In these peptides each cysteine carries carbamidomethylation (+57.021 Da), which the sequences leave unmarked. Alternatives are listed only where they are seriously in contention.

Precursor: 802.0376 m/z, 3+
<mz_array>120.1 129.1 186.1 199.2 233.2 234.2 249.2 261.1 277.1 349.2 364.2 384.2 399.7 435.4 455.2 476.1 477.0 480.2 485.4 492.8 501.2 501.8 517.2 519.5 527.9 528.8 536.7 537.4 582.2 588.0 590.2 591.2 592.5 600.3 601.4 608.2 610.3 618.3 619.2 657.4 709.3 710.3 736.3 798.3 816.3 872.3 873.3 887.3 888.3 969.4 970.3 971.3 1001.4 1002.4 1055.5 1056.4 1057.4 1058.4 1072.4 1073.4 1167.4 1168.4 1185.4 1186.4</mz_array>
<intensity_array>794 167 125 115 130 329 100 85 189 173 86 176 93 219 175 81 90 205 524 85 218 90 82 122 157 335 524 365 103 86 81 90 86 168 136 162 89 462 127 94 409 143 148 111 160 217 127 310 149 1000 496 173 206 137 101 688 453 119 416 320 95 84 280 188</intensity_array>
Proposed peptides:
#1 KADTTTPTANAFESPYTQMDSK 0.99
Calculated mass: 2403.0900 Da
Mass error: +0.4 ppm
Matched intensity: 74%
Protein: Homeotic protein female sterile (fs(1)h, P13709)
Residues: 401-422
Protein's organism: Drosophila melanogaster
Order not fixed by the main ion series: K1-T5, P7-T8, S21-K22
Fragment annotation: {"234.2": "y2", "349.2": "y3", "480.2": "y4", "608.2": "y5", "709.3": "y6", "872.3": "y7", "969.4": "y8", "485.4": "y8^2", "1056.4": "y9", "528.8": "y9^2", "1185.4": "y10", "517.2": "b5", "618.3": "b6", "816.3": "b8", "887.3": "b9", "1001.4": "b10", "501.2": "b10^2", "1072.4": "b11", "536.7": "b11^2", "610.3": "b12^2", "591.2": "y5-NH3", "1167.4": "y10-H2O", "600.3": "b6-H2O", "798.3": "b8-H2O", "527.9": "b11-H2O^2", "590.2": "y5-H2O or a6", "120.1": "immonium F", "619.2": "b6 isotope", "710.3": "y6 isotope", "873.3": "y7 isotope", "888.3": "b9 isotope", "970.3": "y8 isotope", "1002.4": "b10 isotope", "1057.4": "y9 isotope", "1073.4": "b11 isotope", "1186.4": "y10 isotope"}

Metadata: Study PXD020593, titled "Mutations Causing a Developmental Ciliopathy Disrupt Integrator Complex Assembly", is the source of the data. Species in the dataset: Drosophila melanogaster and Homo sapiens. Experimental condition: strain: S2. The digesting enzyme was trypsin. The instrument used was Orbitrap Fusion. Expect fragment mass errors of up to 0.5 m/z.